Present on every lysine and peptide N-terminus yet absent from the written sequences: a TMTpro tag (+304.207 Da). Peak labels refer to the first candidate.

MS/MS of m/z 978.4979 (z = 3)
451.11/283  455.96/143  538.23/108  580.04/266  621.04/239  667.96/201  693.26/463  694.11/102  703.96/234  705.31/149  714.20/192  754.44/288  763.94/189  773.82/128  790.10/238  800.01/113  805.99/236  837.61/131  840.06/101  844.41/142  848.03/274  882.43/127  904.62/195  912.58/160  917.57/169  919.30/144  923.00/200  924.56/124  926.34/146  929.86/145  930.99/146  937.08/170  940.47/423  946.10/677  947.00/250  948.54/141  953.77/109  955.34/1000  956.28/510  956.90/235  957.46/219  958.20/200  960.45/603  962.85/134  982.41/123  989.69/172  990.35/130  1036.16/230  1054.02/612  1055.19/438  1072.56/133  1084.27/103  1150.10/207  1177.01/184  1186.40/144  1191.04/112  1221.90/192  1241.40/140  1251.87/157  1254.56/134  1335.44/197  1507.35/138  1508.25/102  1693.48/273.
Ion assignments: 451.11 [y1 +K] | 580.04 [y2 +E] | 693.26 [y3 +I] | 840.06 [y4 +M(+15.99)] | 955.34 [y5 +N(+0.98)] | 800.01 [y11++] | 1072.56 [y17++] | 790.10 [b4] | 946.10 [b6 +GV] | 1335.44 [b10] | 703.96 [b11++ +A] | 1507.35 [b12 +T] | 754.44 [b12++] | 1693.48 [b14 +GE] | 940.47 [b15++ +W] | 989.69 [b16++ +V] | 956.90 [y14-H2O++] | 773.82 [b13-H2O++] | 694.11 [y3 M+1] | 947.00 [b6 M+1] | 956.28 [y5 M+1] | 1508.25 [b12 M+1]
Assignment: NEEIGVGFNAATGEWVN(+0.98)M(+15.99)IEK, 90%
Modified residues: deamidation on N17 and oxidation on M18
Chemical formula: C117[13C]14H203N27[15N]4O42S
Theoretical neutral mass: 2932.4774 Da
Precursor mass error: -1.9 ppm
Explained intensity: 44%
Observed mass: 2932.472 Da

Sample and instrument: The sample originates from Bacillus phage SPO1. Sample details: material: phage-infected cell lysate; extract: soluble protein after heat treatment (PISA); multiplexed conditions: buffer control, 3′3′-cGAMP 200 µM, 3′3′-cGG 200 µM; heat gradient 48–58 °C. The protein sample was treated with trypsin for digestion. Instrument used: Orbitrap Eclipse. Fragmentation used: CID. The fragment scans are low resolution (about ±0.5 m/z).